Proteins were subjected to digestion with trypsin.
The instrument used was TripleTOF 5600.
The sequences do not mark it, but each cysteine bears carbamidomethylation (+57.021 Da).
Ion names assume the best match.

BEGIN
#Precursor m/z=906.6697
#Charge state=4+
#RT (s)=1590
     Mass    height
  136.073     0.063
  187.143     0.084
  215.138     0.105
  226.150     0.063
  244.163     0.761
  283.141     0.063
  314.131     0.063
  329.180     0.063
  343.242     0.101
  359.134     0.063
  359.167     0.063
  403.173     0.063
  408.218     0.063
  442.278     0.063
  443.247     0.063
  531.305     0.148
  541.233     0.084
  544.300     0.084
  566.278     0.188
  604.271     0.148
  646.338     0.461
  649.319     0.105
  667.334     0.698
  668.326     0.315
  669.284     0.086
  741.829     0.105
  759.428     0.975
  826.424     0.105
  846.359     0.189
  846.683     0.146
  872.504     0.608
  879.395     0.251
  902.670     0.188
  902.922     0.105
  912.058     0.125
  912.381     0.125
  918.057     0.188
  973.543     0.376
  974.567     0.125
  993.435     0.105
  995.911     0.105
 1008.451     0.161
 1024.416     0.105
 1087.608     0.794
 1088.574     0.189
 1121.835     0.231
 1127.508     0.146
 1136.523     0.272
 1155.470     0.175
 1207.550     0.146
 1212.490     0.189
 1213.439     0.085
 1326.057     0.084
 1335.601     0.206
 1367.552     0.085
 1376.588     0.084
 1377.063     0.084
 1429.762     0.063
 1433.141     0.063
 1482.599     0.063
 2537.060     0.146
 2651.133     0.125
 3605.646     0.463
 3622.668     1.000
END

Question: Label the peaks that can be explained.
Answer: 244.163 y2 | 531.305 y5 | 646.338 y6 | 759.428 y7 | 872.504 y8 | 973.543 y9 | 1087.608 y10 | 544.300 y10 2+ | 1429.762 y13 | 408.218 b3 | 566.278 b5 | 667.334 b6 | 879.395 b8 | 1008.451 b9 | 1136.523 b10 | 1207.550 b11 | 604.271 b11 2+ | 1335.601 b12 | 741.829 b13 2+ | 995.911 b17 2+ | 1024.416 b18 2+ | 1155.470 b20 2+ | 1212.490 b21 2+ | 2537.060 b22 | 846.359 b22 3+ | 2651.133 b23 | 1326.057 b23 2+ | 1376.588 b24 2+ | 918.057 b24 3+ | 1433.141 b25 2+ | 993.435 b26 3+ | 1127.508 b30 3+ | 649.319 b6-H2O | 1367.552 b24-H2O 2+ | 187.143 int TL-CO | 215.138 int TL | 329.180 int LNT | 443.247 int TLID | 669.284 int PDEQAQ

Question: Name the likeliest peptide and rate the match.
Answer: RHNSATPDEQAQM[Oxidation]ANYCGFDNLNTLIDSTVPK, high

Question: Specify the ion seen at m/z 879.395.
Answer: The peak at m/z 879.395 is the ion b8, which here means the first 8 residues (RHNSATPD), charge 1+.

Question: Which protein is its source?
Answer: Glycine dehydrogenase (decarboxylating) 2, mitochondrial (GLDP2, O80988), residues 87 to 118 (shared; other genes: 4).

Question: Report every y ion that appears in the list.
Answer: y2, y5, y6, y7, y8, y9, y10 and y13.